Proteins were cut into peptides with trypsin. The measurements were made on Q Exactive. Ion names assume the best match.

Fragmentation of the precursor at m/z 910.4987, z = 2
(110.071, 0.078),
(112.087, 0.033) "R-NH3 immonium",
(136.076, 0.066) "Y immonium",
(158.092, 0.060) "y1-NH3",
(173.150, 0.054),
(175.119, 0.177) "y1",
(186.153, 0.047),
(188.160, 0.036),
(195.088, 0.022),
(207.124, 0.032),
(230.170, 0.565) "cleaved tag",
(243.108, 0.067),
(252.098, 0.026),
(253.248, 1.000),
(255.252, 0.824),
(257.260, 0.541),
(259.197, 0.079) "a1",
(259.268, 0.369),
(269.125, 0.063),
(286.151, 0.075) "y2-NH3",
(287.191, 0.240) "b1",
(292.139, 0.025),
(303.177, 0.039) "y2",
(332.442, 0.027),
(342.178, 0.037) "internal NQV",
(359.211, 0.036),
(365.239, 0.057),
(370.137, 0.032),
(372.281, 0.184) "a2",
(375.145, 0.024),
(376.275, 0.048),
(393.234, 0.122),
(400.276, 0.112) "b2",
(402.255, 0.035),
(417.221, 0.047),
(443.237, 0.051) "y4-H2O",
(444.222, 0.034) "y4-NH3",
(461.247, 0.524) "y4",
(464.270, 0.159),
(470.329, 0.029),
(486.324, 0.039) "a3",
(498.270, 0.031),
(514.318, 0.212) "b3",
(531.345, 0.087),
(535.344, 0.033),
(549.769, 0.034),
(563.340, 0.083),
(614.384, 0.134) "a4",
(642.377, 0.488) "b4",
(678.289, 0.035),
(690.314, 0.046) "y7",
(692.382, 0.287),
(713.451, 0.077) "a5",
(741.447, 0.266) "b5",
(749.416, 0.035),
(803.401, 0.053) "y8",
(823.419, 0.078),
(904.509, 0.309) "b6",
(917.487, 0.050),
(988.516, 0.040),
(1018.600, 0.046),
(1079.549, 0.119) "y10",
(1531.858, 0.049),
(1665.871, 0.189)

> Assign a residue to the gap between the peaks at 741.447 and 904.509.
Here the gap is 163.062, a match for tyrosine (Y) with its residue mass of 163.063.

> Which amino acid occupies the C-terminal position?
Arginine, i.e. R.

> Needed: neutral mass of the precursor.
A neutral mass of 1818.983 Da follows from (m/z − 1.00728) × 2.

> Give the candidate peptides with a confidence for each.
[TMT6plex]-GINQVYIIGGDGTQR
P(correct): 99%
Runners-up: nothing close